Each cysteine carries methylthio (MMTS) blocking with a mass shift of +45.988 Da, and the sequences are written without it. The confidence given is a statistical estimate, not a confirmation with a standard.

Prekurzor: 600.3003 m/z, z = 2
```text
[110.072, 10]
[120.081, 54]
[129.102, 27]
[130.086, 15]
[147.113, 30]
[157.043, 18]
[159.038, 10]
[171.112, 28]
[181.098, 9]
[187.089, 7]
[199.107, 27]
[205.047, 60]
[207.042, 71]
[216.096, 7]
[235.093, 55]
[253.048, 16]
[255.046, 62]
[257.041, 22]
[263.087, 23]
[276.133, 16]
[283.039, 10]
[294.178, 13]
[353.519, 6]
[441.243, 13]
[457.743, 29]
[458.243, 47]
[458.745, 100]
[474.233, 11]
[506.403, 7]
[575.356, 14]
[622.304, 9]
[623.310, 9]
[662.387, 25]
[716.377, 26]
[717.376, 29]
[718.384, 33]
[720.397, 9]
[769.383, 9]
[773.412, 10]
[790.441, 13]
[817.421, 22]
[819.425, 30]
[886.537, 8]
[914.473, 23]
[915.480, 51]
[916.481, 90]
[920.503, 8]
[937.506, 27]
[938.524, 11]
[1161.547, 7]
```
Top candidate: CLFQSPLFAK
Reliability: 0.99
Modifications: only the fixed ones
Chemical formula: C56H86N12O13S2
Theoretical neutral mass: 1198.5879 Da
Precursor mass error: -1.5 ppm
Share of listed intensity explained: 24%
Organism: Homo sapiens
Annotation: y1 = 147.113, y5 = 575.356, y6 = 662.387, y7 = 790.441, y8 = 937.506, b2 = 263.087, y1-18 = 129.102, y1-17 = 130.086, y7-17 = 773.412, y8-17 = 920.503, a2 = 235.093, Imm-F = 120.081

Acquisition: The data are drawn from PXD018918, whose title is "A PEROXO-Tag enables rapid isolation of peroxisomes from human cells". The sample under study is from Homo sapiens. Experimental condition: strain: HEK293T; material: whole-cell lysate; extract: none (whole-cell digest); pool: Control-PEROXO and HA-PEROXO cells combined, high pH fractionated. The digest was prepared with trypsin. The measurements were made on Q Exactive HF-X.